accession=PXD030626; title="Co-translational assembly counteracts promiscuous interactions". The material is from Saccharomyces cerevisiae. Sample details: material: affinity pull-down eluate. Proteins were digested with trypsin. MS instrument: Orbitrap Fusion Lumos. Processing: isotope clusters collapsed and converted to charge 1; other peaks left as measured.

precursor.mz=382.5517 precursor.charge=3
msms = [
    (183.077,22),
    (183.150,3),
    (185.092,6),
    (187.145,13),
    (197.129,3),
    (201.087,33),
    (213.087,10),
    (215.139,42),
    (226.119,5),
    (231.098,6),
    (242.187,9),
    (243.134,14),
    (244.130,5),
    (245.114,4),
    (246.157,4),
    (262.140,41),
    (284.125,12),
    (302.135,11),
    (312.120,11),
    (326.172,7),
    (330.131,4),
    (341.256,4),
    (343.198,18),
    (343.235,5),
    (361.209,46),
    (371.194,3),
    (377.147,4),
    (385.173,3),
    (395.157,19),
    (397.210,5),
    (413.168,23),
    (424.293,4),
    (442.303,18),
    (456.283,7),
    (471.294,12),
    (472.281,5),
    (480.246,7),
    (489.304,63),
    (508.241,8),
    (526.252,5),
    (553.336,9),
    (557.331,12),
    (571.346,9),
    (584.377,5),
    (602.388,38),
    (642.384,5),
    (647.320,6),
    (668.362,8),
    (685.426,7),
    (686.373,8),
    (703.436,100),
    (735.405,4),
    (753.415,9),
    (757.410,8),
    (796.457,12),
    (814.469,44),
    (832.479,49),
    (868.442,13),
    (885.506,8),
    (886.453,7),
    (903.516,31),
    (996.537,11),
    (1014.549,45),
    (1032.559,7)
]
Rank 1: IEAETIKVDK
Conf.: 0.99
Mods: none
Formula: C50H88N12O18
Monoisotopic mass: 1144.6340 Da
Error: -0.6 ppm
Bonds covered: 8 of 9
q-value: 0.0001
Observed mass: 1144.633 Da
Order not shown by the fragments: D9-K10
Annotation: 262.140 -> y2, 361.209 -> y3, 489.304 -> y4, 602.388 -> y5, 703.436 -> y6, 832.479 -> y7, 903.516 -> y8, 1032.559 -> y9, 243.134 -> b2, 244.130 -> y2-H2O, 245.114 -> y2-NH3, 343.198 -> y3-H2O, 471.294 -> y4-H2O, 472.281 -> y4-NH3, 584.377 -> y5-H2O, 685.426 -> y6-H2O, 814.469 -> y7-H2O, 885.506 -> y8-H2O, 1014.549 -> y9-H2O, 526.252 -> b5-H2O, 215.139 -> a2, 183.077 -> int EA-H2O, 201.087 -> int EA, 213.087 -> int ET-H2O, 231.098 -> int ET, 242.187 -> int IK, 284.125 -> int AET-H2O, 302.135 -> int AET, 312.120 -> int EAE-H2O, 330.131 -> int EAE, 341.256 -> int IKV, 343.235 -> int TIK, 442.303 -> int TIKV, 456.283 -> int IKVD